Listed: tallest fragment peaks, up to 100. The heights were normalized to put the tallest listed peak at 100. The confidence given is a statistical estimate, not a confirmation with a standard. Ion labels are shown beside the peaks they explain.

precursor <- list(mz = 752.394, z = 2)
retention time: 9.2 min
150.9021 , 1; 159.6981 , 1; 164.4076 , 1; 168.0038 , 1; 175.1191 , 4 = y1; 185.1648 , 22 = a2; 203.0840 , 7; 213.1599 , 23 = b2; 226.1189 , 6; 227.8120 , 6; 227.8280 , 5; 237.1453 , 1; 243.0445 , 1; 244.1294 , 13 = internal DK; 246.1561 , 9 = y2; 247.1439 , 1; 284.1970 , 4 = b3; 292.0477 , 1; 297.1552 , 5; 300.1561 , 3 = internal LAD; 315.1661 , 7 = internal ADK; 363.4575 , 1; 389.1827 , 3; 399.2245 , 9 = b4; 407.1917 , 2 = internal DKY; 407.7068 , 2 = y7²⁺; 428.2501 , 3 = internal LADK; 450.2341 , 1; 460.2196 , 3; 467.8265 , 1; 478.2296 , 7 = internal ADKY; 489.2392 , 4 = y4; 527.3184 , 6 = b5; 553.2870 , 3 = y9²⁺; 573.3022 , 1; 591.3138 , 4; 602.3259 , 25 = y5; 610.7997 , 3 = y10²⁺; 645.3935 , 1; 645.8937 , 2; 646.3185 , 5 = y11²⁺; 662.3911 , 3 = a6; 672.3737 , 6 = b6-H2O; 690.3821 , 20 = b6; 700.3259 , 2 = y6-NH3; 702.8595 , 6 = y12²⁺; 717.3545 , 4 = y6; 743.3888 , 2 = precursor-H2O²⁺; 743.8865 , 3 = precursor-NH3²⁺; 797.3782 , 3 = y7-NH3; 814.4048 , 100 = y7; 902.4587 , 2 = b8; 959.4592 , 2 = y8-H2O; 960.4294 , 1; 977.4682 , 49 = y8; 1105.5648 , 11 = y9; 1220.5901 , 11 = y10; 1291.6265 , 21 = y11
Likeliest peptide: VLADKYPDLNEAR (0.99)
Modified residues: none; Formula: C66H106N18O22; Theoretical neutral mass: 1502.7729 Da; Matched intensity: 88%; Backbone bonds with an ion: 11 of 12; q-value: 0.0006; Residues whose order the peaks leave open: N10-E11

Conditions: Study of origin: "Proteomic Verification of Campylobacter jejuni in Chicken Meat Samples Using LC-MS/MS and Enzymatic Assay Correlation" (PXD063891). Bacterial colonies isolated from retail chicken meat, screened with a chromogenic hippuricase assay for Campylobacter jejuni, were analysed by shotgun proteomics to verify species identity. Isolates with both positive and negative enzymatic results were included. The sample: material: bacterial colonies isolated from retail chicken meat; medium: selective agar, microaerobic, 37 °C; extract: whole-cell lysate, in-gel trypsin digest. Digested with trypsin. Run on Orbitrap Exploris 240.